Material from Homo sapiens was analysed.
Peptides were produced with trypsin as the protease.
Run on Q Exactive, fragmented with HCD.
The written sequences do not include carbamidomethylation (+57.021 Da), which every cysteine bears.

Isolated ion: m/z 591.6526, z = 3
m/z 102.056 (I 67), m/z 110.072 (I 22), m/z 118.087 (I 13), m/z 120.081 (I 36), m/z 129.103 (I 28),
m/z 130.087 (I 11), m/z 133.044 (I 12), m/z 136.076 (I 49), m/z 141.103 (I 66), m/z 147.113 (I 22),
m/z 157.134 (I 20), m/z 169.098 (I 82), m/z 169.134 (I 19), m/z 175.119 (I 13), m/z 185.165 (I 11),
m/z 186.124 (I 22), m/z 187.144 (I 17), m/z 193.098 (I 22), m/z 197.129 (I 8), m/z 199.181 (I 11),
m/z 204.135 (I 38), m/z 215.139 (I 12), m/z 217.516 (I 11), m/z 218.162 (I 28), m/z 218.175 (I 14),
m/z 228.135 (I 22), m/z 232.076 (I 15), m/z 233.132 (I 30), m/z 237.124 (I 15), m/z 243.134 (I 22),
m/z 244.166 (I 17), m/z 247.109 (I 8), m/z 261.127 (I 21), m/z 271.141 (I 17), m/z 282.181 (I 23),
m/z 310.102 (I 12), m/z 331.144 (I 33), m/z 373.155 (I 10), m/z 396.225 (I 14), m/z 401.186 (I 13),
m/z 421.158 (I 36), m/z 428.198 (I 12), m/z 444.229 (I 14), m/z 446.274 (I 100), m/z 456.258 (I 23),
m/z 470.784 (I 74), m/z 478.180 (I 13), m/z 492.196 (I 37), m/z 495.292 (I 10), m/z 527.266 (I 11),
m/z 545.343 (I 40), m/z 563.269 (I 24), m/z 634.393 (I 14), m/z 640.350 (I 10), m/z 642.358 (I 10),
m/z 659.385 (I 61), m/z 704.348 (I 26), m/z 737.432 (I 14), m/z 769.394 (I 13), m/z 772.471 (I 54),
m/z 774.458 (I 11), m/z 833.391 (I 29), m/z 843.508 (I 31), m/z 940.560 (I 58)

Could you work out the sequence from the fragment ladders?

Taking the precursor at m/z 591.6526 with its charge of 3+, we get a neutral mass of 1771.936 Da.

With water plus a proton (19.018) as the starting point, the y ladder from the C-terminus reads:
y1 147.113: +128.095 = K
y2 204.135: +57.022 = G
y 446.274: +242.139 = a gap (could be E + L/I, or K + N, in either order)
y 545.343: +99.069 = V
y 659.385: +114.042 = N
y 772.471: +113.086 = L/I
y 843.508: +71.037 = A
y 940.560: +97.052 = P
Step from the final y ion to the whole peptide (MH+): 832.38 = a gap, left open

Starting from a proton (1.007), the b series reads from the N-terminus:
b2 261.127: +260.120 = a gap (could be L/I + M(+15.99), or P + Y, in either order)
b3 421.158: +160.031 = C(+57.02)
b4 492.196: +71.038 = A
b6 704.348: +212.152 = a gap (could be L/I + V, in either order)
b7 833.391: +129.043 = E

Putting the steps together: (260.120 Da)CA(212.152 Da)EPALNV(242.139 Da)GK. This is not a full sequence. Each L may be isoleucine.

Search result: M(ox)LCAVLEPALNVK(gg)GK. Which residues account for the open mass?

260.120 = M(ox)L (calculated 260.119)
212.152 = VL (calculated 212.152)
242.139 = K(gg) (calculated 242.138)
The whole peptide comes to 1771.932 Da, against 1771.936 measured.

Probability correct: 99%
Peak labels: imm. E = 102.06; y1-H2O = 129.10; y1-NH3 = 130.09; imm. C(cam) = 133.04; internal PA-CO = 141.10; y1 = 147.11; internal PA = 169.10; y2-H2O = 186.12; b2-CH4SO = 197.13; y2 = 204.14; internal LE-CO = 215.14; internal LN = 228.14; internal CA = 232.08; a2 = 233.13; internal LE = 243.13; b2 = 261.13; internal PAL = 282.18; internal CAV = 331.14; internal PALN = 396.23; b3 = 421.16; b4-CH4SO = 428.20; internal LCAV = 444.23; y3 = 446.27; internal NVK(gg) = 456.26; y8^2+ = 470.78; b4 = 492.20; internal PALNV = 495.29; b5-CH4SO = 527.27; y4 = 545.34; b6-CH4SO = 640.35; y5-NH3 = 642.36; y5 = 659.39; b6 = 704.35; internal PALNVK(gg) = 737.43; b7-CH4SO = 769.39; y6 = 772.47; b7 = 833.39; y7 = 843.51; y8 = 940.56